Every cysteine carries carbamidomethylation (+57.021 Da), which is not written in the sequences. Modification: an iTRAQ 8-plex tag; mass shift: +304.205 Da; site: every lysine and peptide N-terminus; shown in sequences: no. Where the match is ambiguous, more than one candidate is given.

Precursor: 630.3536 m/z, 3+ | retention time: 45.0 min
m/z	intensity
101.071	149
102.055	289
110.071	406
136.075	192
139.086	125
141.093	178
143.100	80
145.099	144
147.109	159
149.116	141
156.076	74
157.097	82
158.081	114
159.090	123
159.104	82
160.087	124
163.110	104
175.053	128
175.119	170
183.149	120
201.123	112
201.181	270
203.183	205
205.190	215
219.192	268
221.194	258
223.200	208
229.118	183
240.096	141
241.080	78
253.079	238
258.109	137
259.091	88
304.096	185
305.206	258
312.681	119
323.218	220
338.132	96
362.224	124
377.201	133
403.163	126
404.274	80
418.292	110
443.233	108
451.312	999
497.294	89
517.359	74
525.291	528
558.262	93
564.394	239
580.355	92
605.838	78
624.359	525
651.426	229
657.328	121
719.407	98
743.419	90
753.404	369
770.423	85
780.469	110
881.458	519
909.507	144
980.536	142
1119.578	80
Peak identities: 451.312 -> y1, 525.291 -> b2, 624.359 -> b3, 881.458 -> b5, 753.404 -> b4, 102.055 -> E immonium, 305.206 -> cleaved tag, 564.394 -> y2, 651.426 -> y3, 136.075 -> Y immonium, 101.071 -> Q immonium, 909.507 -> y5, 780.469 -> y4, 497.294 -> a2
Peptide call: GYVEQVEESLK (firm, 99%)
Mods: only the fixed ones; Molecular formula: C70[13C]14H137N19[15N]2O27; Error: -0.7 ppm; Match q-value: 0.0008; Protein match: glycerophosphocholine cholinephosphodiesterase (C7M84_000039, A0A423TXM4); Precursor neutral mass: 1888.039 Da

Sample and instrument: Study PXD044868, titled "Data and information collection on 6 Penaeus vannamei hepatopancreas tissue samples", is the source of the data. Material from Penaeus vannamei was analysed. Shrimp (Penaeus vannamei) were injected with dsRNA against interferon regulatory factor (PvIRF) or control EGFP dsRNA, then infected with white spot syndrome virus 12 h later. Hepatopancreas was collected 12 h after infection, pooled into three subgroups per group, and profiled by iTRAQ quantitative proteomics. Experimental condition: material: hepatopancreas; treatment: white spot syndrome virus infection; time: 12 h post infection. Proteolytic enzyme: trypsin. Instrument = Q Exactive HF.